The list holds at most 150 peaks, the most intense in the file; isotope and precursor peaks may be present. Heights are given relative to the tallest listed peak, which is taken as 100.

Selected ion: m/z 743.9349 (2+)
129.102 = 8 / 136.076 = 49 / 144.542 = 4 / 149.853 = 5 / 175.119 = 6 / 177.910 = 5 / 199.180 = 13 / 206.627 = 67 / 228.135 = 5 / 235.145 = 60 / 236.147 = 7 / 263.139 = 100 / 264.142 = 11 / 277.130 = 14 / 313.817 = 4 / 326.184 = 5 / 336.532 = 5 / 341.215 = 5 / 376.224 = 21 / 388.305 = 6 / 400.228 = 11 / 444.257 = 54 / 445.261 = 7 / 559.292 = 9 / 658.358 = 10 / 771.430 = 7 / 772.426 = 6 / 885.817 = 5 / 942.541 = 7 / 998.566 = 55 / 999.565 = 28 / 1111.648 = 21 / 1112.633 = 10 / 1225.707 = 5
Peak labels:
y1 +R 175.119
y4 +TPA 444.257
y6 +VD 658.358
y7 +L 771.430
y10 +GGL 998.566
y11 +L 1111.648
b2 +VY 263.139
b3 +L 376.224
y3-17 326.184
a2 235.145
internal-LGG 228.135
immonium Y 136.076
a2 M+1 236.147
b2 M+1 264.142
y4 M+1 445.261
y10 M+1 999.565
Matches:
1. VYLLGGLLVDTPAR (high, 99%)
PTMs: none; Chemical formula: C69H115N17O19; Calculated mass: 1485.8555 Da; Matched intensity: 70%; Bonds covered: 7 of 13; Protein: Uncharacterized protein (PFDSM3638_02810, A0A5C0XNQ3); Location: 127-140; Taxon: Pyrococcus furiosus; Order not shown by the fragments: V1-Y2, G5-L7, V9-D10, T11-A13

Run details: Sample species: Pyrococcus furiosus. Experimental condition: material: His-tag affinity eluate from cell lysate; genotype: His-tagged rpoD (RNA polymerase subunit D); treatment: pulldown bait: His-tagged RNA polymerase; time: 12 hours growth; medium: half-strength SME with yeast extract, peptone, pyruvate; setting: 95 °C, anaerobic. Digestion was done with trypsin. Instrument used: Q Exactive HF.